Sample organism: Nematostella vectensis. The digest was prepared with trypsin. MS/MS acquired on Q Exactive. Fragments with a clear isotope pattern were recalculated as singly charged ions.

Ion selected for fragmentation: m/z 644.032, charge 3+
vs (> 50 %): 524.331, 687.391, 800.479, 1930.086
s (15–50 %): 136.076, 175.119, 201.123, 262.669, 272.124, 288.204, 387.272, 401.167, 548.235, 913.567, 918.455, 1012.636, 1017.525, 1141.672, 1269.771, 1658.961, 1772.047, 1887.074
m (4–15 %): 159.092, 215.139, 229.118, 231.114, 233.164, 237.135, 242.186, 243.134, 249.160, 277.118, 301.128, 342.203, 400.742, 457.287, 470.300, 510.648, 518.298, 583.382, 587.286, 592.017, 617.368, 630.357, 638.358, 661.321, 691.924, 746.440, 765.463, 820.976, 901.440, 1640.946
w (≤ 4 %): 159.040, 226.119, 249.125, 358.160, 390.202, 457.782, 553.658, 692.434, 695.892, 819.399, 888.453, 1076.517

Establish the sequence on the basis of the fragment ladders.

Precursor neutral mass is 1929.074 Da (m/z 644.032, charge state 3+).

The y ions, taken from the C-terminus, build up from water plus a proton (19.018):
y1 175.119: +156.101 = R
y2 288.204: +113.085 = L/I
y3 387.272: +99.068 = V
y4 524.331: +137.059 = H
y5 687.391: +163.060 = Y
y6 800.479: +113.088 = L/I
y7 913.567: +113.088 = L/I
y8 1012.636: +99.069 = V
y9 1141.672: +129.036 = E
y10 1269.771: +128.099 = K
y? 1658.961: +389.190 = a gap that this step does not resolve
y? 1772.047: +113.086 = L/I
The whole peptide (MH+) lies 158.03 above the last y ion, matching D with the terminal +43.01

Reading from the N-terminal end, the b series starts at a proton (1.007):
b1 159.040: +158.033 = D with the terminal +43.01
b2 272.124: +113.084 = L/I
b3 401.167: +129.043 = E
b4 548.235: +147.068 = F
b5 661.321: +113.086 = L/I
b7 918.455: +257.134 = possibly A + W, or E + K, or R + T (order not shown)
b8 1017.525: +99.070 = V

The peptide comes out as [Carbamyl]-DIEFLKEVLLYHVIR, calculated mass 1929.072 Da. Note that the steps do not separate L from I.

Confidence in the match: very likely
Matched peaks: 175.119 -> y1; 288.204 -> y2; 387.272 -> y3; 524.331 -> y4; 262.669 -> y4(2+); 687.391 -> y5; 800.479 -> y6; 400.742 -> y6(2+); 913.567 -> y7; 457.287 -> y7(2+); 1012.636 -> y8; 1141.672 -> y9; 1269.771 -> y10; 691.924 -> y11(2+); 765.463 -> y12(2+); 510.648 -> y12(3+); 1658.961 -> y13; 553.658 -> y13(3+); 1772.047 -> y14; 159.040 -> b1; 272.124 -> b2; 401.167 -> b3; 548.235 -> b4; 661.321 -> b5; 918.455 -> b7; 1017.525 -> b8; 1640.946 -> y13-18; 820.976 -> y13-18(2+); 638.358 -> precursor-17(3+); 1930.086 -> precursor; 201.123 -> EV-28 internal; 215.139 -> IE-28 internal; 229.118 -> EV internal; 237.135 -> HV internal; 242.186 -> LK internal; 243.134 -> IE internal; 249.125 -> EF-28 internal; 277.118 -> EF internal; 301.128 -> YH internal; 342.203 -> EVL internal; 390.202 -> IEF internal; 470.300 -> LKEV internal; 518.298 -> EFLK internal; 136.076 -> Imm-Y